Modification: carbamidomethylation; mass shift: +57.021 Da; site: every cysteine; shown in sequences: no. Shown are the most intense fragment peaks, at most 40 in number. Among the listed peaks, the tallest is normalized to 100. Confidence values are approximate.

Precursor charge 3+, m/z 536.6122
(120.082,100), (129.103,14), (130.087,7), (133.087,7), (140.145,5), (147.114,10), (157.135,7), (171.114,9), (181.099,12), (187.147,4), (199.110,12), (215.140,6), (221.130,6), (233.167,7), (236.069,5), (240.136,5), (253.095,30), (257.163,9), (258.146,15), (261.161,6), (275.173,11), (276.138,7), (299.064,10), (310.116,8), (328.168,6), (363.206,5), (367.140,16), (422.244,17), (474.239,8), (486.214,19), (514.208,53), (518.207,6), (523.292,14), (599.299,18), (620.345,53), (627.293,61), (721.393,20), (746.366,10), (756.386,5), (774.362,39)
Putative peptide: DHGGFLFITPTFQK
Probability correct: 99%
Error: +0.2 ppm; Share of listed intensity explained: 90%; Cleavages seen: 12 of 13; From protein: Zinc finger FYVE domain-containing protein 16 (ZFYVE16, Q7Z3T8); Protein positions: 1148-1161; Species: Homo sapiens; Precursor neutral mass: 1606.815 Da
Peak labels:
(120.082,100) <F immonium>, (129.103,14) <y1-H2O>, (130.087,7) <y1-NH3>, (133.087,7) <n/a>, (140.145,5) <n/a>, (147.114,10) <y1>, (157.135,7) <n/a>, (171.114,9) <internal TP-CO>, (181.099,12) <internal TP-H2O>, (187.147,4) <internal IT-CO>, (199.110,12) <internal TP>, (215.140,6) <internal IT>, (221.130,6) <n/a>, (233.167,7) <internal FL-CO>, (236.069,5) <n/a>, (240.136,5) <n/a>, (253.095,30) <b2>, (257.163,9) <y2-H2O>, (258.146,15) <y2-NH3>, (261.161,6) <internal FL>, (275.173,11) <y2>, (276.138,7) <internal FQ>, (299.064,10) <n/a>, (310.116,8) <b3>, (328.168,6) <n/a>, (363.206,5) <n/a>, (367.140,16) <b4>, (422.244,17) <y3>, (474.239,8) <internal PTFQ>, (486.214,19) <a5>, (514.208,53) <b5>, (518.207,6) <n/a>, (523.292,14) <y4>, (599.299,18) <a6>, (620.345,53) <y5>, (627.293,61) <b6>, (721.393,20) <y6>, (746.366,10) <a7>, (756.386,5) <n/a>, (774.362,39) <b7>

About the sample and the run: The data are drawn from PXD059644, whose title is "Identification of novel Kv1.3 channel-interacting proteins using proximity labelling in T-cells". The sample originates from Homo sapiens. Recorded for this sample: strain: Jurkat clone E6-1; material: cells; medium: RPMI-1640 with 10% FBS. The peptides come from proteins digested with trypsin. Measurements were performed with Q Exactive as the instrument. The software merged each recognised isotope cluster into one peak at charge 1.